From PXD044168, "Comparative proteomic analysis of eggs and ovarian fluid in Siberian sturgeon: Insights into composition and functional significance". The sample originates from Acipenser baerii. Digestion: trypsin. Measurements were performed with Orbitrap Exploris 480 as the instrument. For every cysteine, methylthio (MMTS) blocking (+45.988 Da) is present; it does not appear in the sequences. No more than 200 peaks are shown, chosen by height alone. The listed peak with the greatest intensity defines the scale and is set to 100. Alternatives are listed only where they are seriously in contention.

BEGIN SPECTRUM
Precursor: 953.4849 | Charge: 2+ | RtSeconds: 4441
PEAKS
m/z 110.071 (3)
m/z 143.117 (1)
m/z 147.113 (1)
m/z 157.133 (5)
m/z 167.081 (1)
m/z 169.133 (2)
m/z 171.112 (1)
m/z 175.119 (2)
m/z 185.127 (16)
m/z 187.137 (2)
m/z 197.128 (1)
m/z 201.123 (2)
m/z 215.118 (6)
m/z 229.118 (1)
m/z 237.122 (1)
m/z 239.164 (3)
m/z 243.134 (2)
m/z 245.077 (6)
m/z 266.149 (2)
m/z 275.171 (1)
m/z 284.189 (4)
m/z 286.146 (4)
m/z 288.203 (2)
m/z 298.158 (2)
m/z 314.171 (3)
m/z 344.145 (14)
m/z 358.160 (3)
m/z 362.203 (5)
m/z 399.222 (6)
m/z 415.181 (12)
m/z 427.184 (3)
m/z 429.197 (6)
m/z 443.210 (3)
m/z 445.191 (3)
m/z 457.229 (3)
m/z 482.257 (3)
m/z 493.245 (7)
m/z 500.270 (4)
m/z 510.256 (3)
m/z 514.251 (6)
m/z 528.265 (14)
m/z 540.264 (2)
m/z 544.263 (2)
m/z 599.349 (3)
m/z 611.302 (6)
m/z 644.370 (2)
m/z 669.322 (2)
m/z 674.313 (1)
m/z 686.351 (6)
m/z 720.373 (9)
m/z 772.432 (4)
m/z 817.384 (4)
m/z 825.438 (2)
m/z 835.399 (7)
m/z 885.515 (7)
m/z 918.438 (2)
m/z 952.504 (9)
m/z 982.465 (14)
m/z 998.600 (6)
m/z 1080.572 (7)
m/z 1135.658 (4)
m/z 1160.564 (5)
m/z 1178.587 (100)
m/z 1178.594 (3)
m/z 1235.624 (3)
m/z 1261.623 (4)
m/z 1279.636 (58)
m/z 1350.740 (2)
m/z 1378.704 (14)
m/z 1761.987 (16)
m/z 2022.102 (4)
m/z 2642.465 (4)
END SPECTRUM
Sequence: IAVDEVTPVFDNIMSQK (very high, 99%)
Elemental formula: C84H136N20O28S
Theoretical neutral mass: 1904.9554 Da
Precursor mass error: -0.1 ppm
Bond coverage: 13 of 16
Measured neutral mass: 1904.955 Da
Annotated peaks: 143.117 -> internal AV-CO | 147.113 -> y(1) | 157.133 -> a(2) | 169.133 -> internal PV-CO | 171.112 -> internal AV | 185.127 -> b(2) | 197.128 -> internal PV | 201.123 -> internal VT | 229.118 -> internal EV | 245.077 -> internal DE | 275.171 -> y(2) | 344.145 -> internal VDE | 362.203 -> y(3) | 399.222 -> b(4) | 415.181 -> internal AVDE | 443.210 -> internal VDEV | 445.191 -> internal DEVT | 493.245 -> y(4) | 500.270 -> a(5) | 510.256 -> b(5)-H2O | 528.265 -> b(5) | 686.351 -> internal PVFDNI | 720.373 -> y(6) | 817.384 -> y(7)-H2O | 825.438 -> b(8) | 835.399 -> y(7) | 982.465 -> y(8) | 1178.587 -> y(10) | 1261.623 -> y(11)-H2O | 1279.636 -> y(11) | 1378.704 -> y(12)